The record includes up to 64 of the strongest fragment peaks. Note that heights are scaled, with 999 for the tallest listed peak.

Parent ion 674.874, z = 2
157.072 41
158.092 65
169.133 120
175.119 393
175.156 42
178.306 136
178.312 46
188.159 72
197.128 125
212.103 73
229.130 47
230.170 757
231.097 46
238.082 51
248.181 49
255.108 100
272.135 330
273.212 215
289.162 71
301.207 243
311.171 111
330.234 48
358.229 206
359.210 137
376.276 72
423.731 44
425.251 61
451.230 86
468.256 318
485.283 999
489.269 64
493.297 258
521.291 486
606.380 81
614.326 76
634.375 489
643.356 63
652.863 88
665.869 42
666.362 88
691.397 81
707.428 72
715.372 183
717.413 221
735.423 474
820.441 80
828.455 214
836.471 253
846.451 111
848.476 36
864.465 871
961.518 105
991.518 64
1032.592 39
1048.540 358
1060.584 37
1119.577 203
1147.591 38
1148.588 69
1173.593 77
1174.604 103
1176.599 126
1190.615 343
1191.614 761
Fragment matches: 175.119 (y1) | 289.162 (y2) | 485.283 (y4) | 614.326 (y5) | 715.372 (y6) | 828.455 (y7) | 991.518 (y8) | 1048.540 (y9) | 301.207 (b1) | 358.229 (b2) | 521.291 (b3) | 634.375 (b4) | 735.423 (b5) | 864.465 (b6) | 961.518 (b7) | 1060.584 (b8) | 158.092 (y1-NH3) | 272.135 (y2-NH3) | 468.256 (y4-NH3) | 717.413 (b5-H2O) | 846.451 (b6-H2O) | 273.212 (a1) | 330.234 (a2) | 493.297 (a3) | 606.380 (a4) | 707.428 (a5) | 836.471 (a6) | 1032.592 (a8) | 665.869 (precursor-H2O^2) | 666.362 (precursor-NH3^2) | 169.133 (internal PV-CO) | 197.128 (internal PV) | 231.097 (internal TE) | 311.171 (internal PVN) | 230.170 (intact tag)
Best match: (+229.16)-AGYLTEPVNR
ID confidence: confident
Modified residues: a TMT 6/10/11-plex tag on the N-terminus | Formula: C57[13C]4H98N15[15N]O18 | Share of listed intensity explained: 73% | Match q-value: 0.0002 | Protein match: Glycerol-3-phosphate dehydrogenase, mitochondrial (Gpd2, Q64521) | Location: 43-52 | Protein's organism: Mus musculus | Neutral mass: 1347.733 Da | Residues the ladder does not order: none

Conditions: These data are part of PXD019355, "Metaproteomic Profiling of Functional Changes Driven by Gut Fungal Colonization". Organism: Mus musculus. Sample details: material: jejunal tissue. Proteolytic enzyme: trypsin. Fragmentation: HCD; instrument: Orbitrap Fusion Lumos.